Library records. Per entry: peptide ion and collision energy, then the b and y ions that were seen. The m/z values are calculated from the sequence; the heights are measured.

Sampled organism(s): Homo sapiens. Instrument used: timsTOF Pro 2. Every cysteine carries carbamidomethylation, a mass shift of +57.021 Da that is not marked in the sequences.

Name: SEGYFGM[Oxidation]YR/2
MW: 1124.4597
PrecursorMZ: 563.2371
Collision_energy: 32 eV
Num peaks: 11
217.082 76 b2
274.103 82 b3
338.182 31 y2
437.167 27 b4
485.218 65 y3
542.239 100 y4
584.235 25 b5
689.308 67 y5
852.371 43 y6
909.392 88 y7
1038.435 38 y8

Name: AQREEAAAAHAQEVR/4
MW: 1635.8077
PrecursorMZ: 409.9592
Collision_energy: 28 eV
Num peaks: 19
274.187 69 y2
370.196 46 y6 2+
403.230 44 y3
405.714 54 y7 2+
441.233 21 y8 2+
476.752 43 y9 2+
485.247 34 b4
518.252 33 b10 2+
531.289 38 y4
576.791 28 y11 2+
602.326 100 y5
614.289 27 b5
682.321 28 b13 2+
685.326 36 b6
739.385 61 y6
756.363 37 b7
810.422 43 y7
827.401 20 b8
881.459 34 y8

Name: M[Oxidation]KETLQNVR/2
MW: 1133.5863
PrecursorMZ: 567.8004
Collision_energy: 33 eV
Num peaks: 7
405.180 83 b3
516.289 34 y4
629.373 32 y5
730.421 69 y6
747.371 52 b6
859.463 100 y7
987.558 49 y8